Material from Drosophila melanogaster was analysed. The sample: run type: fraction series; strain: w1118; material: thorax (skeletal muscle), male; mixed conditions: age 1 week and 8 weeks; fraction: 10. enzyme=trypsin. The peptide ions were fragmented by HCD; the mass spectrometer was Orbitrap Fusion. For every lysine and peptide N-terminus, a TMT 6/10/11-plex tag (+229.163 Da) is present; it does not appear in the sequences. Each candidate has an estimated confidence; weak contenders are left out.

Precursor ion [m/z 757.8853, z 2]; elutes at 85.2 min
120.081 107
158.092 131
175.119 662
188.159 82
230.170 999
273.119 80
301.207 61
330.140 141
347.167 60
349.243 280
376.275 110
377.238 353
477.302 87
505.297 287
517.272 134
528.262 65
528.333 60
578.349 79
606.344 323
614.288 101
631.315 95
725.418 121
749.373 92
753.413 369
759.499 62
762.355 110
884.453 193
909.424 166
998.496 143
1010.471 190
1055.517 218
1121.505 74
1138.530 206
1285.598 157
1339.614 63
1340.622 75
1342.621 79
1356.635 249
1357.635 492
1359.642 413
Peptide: FQTFMNGLGDR
Estimated probability: 99%
Modifications: only the fixed ones
Molecular formula: C64[13C]4H104N17[15N]O19S
Monoisotopic mass: 1513.7550 Da
Mass error: +0.7 ppm
Share of listed intensity explained: 75%
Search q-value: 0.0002
From protein: Bax inhibitor 1 (BI-1, Q9VSH3)
Location: 12-22
Taxon: Drosophila melanogaster
Measured neutral mass: 1513.756 Da
Ion assignments:
| m/z | ion |
|---|---|
| 175.119 | y1 +R |
| 347.167 | y3 +GD |
| 517.272 | y5 +GL |
| 631.315 | y6 +N |
| 762.355 | y7 +M |
| 909.424 | y8 +F |
| 1010.471 | y9 +T |
| 1138.530 | y10 +Q |
| 377.238 | b1 +F |
| 505.297 | b2 +Q |
| 606.344 | b3 +T |
| 753.413 | b4 +F |
| 884.453 | b5 +M |
| 998.496 | b6 +N |
| 1055.517 | b7 +G |
| 158.092 | y1-NH3 |
| 273.119 | y2-NH3 |
| 330.140 | y3-NH3 |
| 614.288 | y6-NH3 |
| 1121.505 | y10-NH3 |
| 349.243 | a1 |
| 477.302 | a2 |
| 578.349 | a3 |
| 725.418 | a4 |
| 749.373 | parent-NH3²⁺ |
| 120.081 | immonium F |
| 230.170 | tag ion |